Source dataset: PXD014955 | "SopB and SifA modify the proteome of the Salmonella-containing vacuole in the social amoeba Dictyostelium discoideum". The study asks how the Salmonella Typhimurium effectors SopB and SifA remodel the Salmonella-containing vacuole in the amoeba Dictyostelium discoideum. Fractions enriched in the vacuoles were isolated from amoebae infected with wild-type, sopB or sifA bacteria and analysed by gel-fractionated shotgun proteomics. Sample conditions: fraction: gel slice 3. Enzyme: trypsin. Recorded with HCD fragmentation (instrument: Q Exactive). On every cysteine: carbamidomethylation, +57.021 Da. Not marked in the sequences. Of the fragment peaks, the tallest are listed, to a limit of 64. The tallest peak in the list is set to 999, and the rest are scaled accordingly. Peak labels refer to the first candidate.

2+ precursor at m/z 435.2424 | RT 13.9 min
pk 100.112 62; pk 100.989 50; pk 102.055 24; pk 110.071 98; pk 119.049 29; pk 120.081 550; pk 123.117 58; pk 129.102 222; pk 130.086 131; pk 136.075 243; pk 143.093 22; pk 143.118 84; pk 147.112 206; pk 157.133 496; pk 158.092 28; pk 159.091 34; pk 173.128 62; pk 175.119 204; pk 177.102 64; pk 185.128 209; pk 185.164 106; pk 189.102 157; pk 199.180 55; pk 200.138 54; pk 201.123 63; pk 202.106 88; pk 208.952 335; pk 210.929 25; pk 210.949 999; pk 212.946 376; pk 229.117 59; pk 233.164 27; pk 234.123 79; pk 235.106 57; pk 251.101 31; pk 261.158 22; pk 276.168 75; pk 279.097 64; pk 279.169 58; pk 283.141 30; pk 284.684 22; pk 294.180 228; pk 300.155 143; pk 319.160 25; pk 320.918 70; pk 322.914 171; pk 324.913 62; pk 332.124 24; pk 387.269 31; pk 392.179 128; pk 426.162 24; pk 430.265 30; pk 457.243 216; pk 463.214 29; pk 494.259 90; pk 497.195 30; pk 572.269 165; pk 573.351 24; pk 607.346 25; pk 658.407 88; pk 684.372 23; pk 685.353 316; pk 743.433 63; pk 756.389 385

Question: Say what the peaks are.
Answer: y1 at 147.112, y2 at 294.180, y3 at 457.243, y4 at 572.269, y5 at 685.353, y6 at 756.389, b2 at 185.128, y1-H2O at 129.102, y1-NH3 at 130.086, y2-H2O at 276.168, a2 at 157.133, internal AID at 300.155, internal IDY at 392.179, internal DYF at 426.162, internal AIDY at 463.214, imm(F) at 120.081, imm(Y) at 136.075

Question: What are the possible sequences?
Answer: LAIDYFK
Reliability: 99%
Runners-up: nothing close

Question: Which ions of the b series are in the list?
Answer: b2.

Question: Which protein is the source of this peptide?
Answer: Uncharacterized protein (DDB_G0269432, Q55E18, Dictyostelium discoideum), residues 555 to 561.

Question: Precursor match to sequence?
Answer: The error is +0.9 ppm, given a calculated m/z of 435.2420.